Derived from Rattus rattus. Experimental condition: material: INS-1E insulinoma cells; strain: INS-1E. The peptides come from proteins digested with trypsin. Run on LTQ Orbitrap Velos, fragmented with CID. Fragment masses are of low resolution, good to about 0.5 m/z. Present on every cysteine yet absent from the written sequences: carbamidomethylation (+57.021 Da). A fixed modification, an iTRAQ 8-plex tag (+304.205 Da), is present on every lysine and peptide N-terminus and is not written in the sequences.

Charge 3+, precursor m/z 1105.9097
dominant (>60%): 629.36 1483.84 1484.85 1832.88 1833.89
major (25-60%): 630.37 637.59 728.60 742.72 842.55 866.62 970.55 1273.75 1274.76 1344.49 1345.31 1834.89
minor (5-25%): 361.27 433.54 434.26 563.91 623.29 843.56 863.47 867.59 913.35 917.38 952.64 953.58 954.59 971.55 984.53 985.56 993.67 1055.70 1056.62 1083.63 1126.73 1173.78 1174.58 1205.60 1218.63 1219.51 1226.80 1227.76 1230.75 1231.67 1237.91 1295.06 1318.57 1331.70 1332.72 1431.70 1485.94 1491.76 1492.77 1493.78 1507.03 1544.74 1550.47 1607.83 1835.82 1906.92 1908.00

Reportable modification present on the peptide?
None.

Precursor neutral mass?
It comes to 3314.707 Da, via (m/z − 1.00728) × 3.

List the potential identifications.
EKPYFPIPEDCTFIQNVPLEDR
How sure: almost certain

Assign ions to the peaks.
  629.36 y5
  728.60 y6 +V
  842.55 y7 +N
  970.55 y8 +Q
  1083.63 y9 +I
  1230.75 y10 +F
  1331.70 y11 +T
  1491.76 y12 +C
  1832.88 y15 +PED
  917.38 y15^2
  434.26 b1 +E
  866.62 b2 +K
  1126.73 b4 +PY
  563.91 b4^2
  1273.75 b5 +F
  637.59 b5^2
  1483.84 b7 +PI
  742.72 b7^2
  913.35 b10^2 +PED
  1173.78 b14^2
  1237.91 b15^2 +Q
  1295.06 b16^2 +N
  1344.49 b17^2 +V
  953.58 y8-NH3
  630.37 y5 isotope
  843.56 y7 isotope
  867.59 b2 isotope
  954.59 y8-NH3 isotope
  971.55 y8 isotope
  1231.67 y10 isotope
  1274.76 b5 isotope
  1484.85 b7 isotope
  1492.77 y12 isotope
  1833.89 y15 isotope

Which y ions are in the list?
y5, y6, y7, y8, y9, y10, y11, y12 and y15.

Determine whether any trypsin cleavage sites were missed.
Missed cleavages: none.

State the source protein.
Heterogeneous nuclear ribonucleoprotein U (Hnrnpu, Q6IMY8, Rattus norvegicus), residues 437 to 458.

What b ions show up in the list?
b1, b2, b4, b5, b7, b10, b14, b15, b16 and b17.